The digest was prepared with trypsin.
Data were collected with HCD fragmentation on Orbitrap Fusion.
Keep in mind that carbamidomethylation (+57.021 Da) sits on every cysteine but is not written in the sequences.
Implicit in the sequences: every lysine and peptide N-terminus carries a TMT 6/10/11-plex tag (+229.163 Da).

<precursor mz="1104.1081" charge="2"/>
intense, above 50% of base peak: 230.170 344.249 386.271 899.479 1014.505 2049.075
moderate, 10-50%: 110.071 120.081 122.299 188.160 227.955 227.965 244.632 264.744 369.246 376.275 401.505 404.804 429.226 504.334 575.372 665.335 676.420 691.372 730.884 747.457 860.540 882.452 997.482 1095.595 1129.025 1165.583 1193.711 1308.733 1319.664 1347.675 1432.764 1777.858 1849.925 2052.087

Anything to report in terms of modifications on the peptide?
No, there is none to report.

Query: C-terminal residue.
It is lysine (K).

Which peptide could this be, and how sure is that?
1) RPETADDVSFIATAQK - secure

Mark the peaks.
mz,ion
120.08,Imm-F
230.17,intact tag
376.28,y1
386.27,b1
504.33,y2
575.37,y3
665.34,b10-H2O++
676.42,y4
730.88,b11++
747.46,y5
860.54,y6
882.45,b6-NH3
899.48,b6
997.48,b7-NH3
1014.51,b7
1095.60,precursor-NH3++
1193.71,y9
1308.73,y10
1347.68,b10

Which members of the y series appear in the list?
y1, y2, y3, y4, y5, y6, y9 and y10.

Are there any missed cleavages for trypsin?
Count: 0.

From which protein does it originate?
Caprin homolog (Capr, Q9I7D3), residues 252 to 267.

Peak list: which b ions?
b1, b6, b7, b10 and b11.